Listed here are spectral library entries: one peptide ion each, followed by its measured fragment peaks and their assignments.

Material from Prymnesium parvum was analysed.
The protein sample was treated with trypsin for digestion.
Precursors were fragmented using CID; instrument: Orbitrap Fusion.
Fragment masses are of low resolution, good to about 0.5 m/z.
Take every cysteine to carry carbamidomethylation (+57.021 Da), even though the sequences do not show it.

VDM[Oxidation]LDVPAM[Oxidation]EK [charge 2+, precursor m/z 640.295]
263.09 15
353.18 6
362.20 9 b3+
392.12 14
469.18 6
477.22 13 y4-NH3+
502.30 37
505.22 15
516.29 5
526.30 5
532.35 9
533.25 10 y9++
548.17 5
573.23 14 y5-H2O+ or b5-NH3+
590.28 12 b5+
591.34 61 y5+
596.30 13
614.29 5
620.29 10
621.91 5
622.40 21
623.33 10
625.28 5
630.85 64
631.39 100 prec-H2O++
660.33 13
661.39 5
689.35 32 b6+
690.34 7
740.00 5
760.31 5
775.35 41
778.34 16
794.45 32
805.42 16 y7+
807.40 7
838.43 7
888.44 15
918.42 7 y8+
1017.53 13
Confidence in the match: 99%

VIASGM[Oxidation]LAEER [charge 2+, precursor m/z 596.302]
185.16 9 a2+
213.11 11 b2+
251.16 83
252.13 8
319.17 33
336.25 10
364.21 53
432.24 17
433.29 15
434.27 10
447.22 9
465.28 24
490.29 19 y9++
512.33 13
515.24 8
533.24 9
539.23 26
539.77 21
563.29 13
564.36 8
578.27 12
586.75 61
587.32 100 prec-H2O++
659.34 16
680.31 10
726.33 24
727.38 14
730.28 14
801.28 8
821.35 12 y7+
827.40 99
828.35 43
872.44 20
873.41 13
888.44 9 b9+
908.47 13 y8+
940.52 34
941.43 22
975.43 12
979.49 45 y9+
Confidence in the match: 99%